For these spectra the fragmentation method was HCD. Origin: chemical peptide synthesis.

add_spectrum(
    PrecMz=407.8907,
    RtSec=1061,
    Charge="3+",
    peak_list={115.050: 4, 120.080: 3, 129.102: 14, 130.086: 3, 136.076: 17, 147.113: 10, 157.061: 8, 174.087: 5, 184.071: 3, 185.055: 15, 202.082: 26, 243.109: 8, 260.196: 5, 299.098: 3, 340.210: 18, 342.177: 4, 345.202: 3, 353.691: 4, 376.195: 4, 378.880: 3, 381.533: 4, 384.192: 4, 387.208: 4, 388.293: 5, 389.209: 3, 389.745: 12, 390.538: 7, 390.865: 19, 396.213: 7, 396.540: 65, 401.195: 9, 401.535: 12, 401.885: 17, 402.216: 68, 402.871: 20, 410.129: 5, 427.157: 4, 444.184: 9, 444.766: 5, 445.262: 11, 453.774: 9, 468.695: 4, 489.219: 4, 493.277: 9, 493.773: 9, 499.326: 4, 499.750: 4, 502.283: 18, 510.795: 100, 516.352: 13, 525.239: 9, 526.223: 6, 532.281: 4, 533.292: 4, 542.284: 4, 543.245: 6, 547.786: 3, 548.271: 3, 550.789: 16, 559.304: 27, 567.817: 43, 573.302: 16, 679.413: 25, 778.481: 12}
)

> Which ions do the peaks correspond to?
147.113 y(1), 260.196 y(2), 388.293 y(3), 516.352 y(4), 679.413 y(5), 340.210 y(5)^2, 778.481 y(6), 389.745 y(6)^2, 453.774 y(7)^2, 510.795 y(8)^2, 567.817 y(9)^2, 378.880 y(9)^3, 202.082 b(2), 444.184 b(4), 129.102 y(1)-18, 130.086 y(1)-17, 499.326 y(4)-17, 445.262 y(7)-17^2, 502.283 y(8)-17^2, 559.304 y(9)-17^2, 184.071 b(2)-18, 185.055 b(2)-17, 299.098 b(3)-17, 427.157 b(4)-17, 525.239 b(5)-18, 526.223 b(5)-17, 174.087 a(2), 401.885 prec-18^3, 402.216 prec-17^3, 243.109 internal NQ, 342.177 internal NQV, 136.076 Imm-Y

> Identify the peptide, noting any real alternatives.
SNNQVYQKLK (0.99)